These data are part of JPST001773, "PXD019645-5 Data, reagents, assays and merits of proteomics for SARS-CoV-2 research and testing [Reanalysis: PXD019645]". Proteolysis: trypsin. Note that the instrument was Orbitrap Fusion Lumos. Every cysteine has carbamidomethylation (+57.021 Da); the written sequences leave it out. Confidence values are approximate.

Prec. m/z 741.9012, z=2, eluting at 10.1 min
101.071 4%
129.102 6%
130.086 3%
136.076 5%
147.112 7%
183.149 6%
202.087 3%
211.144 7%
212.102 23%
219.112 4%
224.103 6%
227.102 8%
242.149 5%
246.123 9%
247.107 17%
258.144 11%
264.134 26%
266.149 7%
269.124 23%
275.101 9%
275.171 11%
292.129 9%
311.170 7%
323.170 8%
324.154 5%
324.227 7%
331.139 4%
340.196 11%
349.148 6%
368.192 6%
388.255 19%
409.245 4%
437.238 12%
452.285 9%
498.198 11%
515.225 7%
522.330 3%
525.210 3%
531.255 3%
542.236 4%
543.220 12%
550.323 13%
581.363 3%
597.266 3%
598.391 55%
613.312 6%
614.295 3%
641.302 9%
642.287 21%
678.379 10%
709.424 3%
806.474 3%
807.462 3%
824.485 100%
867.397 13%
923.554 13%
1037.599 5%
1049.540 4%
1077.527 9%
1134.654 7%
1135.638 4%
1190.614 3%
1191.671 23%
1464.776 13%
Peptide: QYGPNVPEPILQK - almost certain
Modifications: none; Monoisotopic mass: 1481.7878 Da; Backbone bonds with an ion: 9 of 12; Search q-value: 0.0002
Fragment annotation:
- 101.07: a1
- 129.10: y1-H2O
- 130.09: y1-NH3
- 136.08: immonium Y
- 147.11: y1
- 183.15: int. PI-CO
- 211.14: int. PI
- 212.10: int. PN
- 227.10: int. PE
- 242.15: int. LQ
- 258.14: y2-NH3
- 264.13: a2
- 269.12: int. GPN
- 275.10: b2-NH3
- 275.17: y2
- 292.13: b2
- 311.17: int. PNV
- 324.15: int. PEP
- 324.23: int. PIL
- 331.14: b3-H2O
- 349.15: b3
- 368.19: int. GPNV
- 388.26: y3
- 437.24: int. PEPI
- 452.29: int. PILQ
- 542.24: b5-H2O
- 543.22: b5-NH3
- 550.32: int. PEPIL
- 581.36: y5-NH3
- 598.39: y5
- 641.30: b6-H2O
- 642.29: b6-NH3
- 678.38: int. PEPILQ
- 709.42: y6-H2O
- 806.47: y7-H2O
- 807.46: y7-NH3
- 824.49: y7
- 867.40: b8-H2O
- 923.55: y8
- 1037.60: y9
- 1077.53: b10-H2O
- 1134.65: y10
- 1190.61: b11-H2O
- 1191.67: y11